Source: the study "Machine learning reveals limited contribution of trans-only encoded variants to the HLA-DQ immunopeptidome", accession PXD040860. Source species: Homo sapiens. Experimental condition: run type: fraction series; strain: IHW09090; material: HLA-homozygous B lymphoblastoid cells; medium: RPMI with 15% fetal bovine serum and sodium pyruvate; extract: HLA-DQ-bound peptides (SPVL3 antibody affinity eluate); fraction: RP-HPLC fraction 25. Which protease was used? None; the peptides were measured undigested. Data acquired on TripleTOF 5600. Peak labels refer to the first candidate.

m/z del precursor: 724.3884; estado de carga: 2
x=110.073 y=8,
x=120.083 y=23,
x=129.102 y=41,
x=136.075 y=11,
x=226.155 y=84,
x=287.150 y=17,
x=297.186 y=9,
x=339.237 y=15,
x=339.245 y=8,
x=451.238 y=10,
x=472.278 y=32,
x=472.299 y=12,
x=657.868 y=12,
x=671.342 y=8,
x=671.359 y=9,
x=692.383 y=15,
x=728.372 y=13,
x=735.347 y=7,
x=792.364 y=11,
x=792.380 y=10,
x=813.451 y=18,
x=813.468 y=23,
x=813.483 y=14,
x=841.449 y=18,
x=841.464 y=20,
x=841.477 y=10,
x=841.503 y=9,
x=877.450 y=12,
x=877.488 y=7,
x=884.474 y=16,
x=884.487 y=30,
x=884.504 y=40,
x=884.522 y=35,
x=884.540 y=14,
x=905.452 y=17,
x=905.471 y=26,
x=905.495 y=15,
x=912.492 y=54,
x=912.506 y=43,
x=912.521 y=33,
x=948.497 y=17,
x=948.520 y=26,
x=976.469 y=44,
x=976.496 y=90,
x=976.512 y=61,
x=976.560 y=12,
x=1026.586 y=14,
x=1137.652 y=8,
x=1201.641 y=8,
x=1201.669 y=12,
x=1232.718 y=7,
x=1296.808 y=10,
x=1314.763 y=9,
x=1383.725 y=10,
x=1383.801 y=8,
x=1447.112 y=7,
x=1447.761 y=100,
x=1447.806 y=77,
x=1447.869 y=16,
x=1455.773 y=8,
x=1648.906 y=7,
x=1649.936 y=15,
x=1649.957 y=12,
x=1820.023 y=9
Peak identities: 120.083 (Imm-F) | 472.278 (y4) | 657.868 (b11^2) | 671.359 (b5-CH4SO) | 692.383 (precursor-CH4SO^2) | 728.372 (b6-CH4SO) | 735.347 (b5) | 792.364 (b6) | 841.464 (b7-CH4SO) | 877.450 (a7) | 905.452 (b7) | 912.492 (b8-CH4SO) | 948.497 (a8) | 976.496 (b8) | 1137.652 (b10-CH4SO) | 1201.641 (b10) | 1447.761 (precursor)
Putative IDs: {"(ac)-M(ox)FRIEGLAPKLD": "almost certain"}
Modifications: acetylation on the N-terminus and oxidation on M1 | Calculated mass: 1446.7541 Da | Precursor error: +5.6 ppm | Cleavages seen: 6 of 11 | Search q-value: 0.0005 | From protein: Mitochondrial import receptor subunit TOM5 homolog (TOMM5, Q8N4H5) | Species: Homo sapiens | Residues the ladder does not order: M1-E5, P9-K10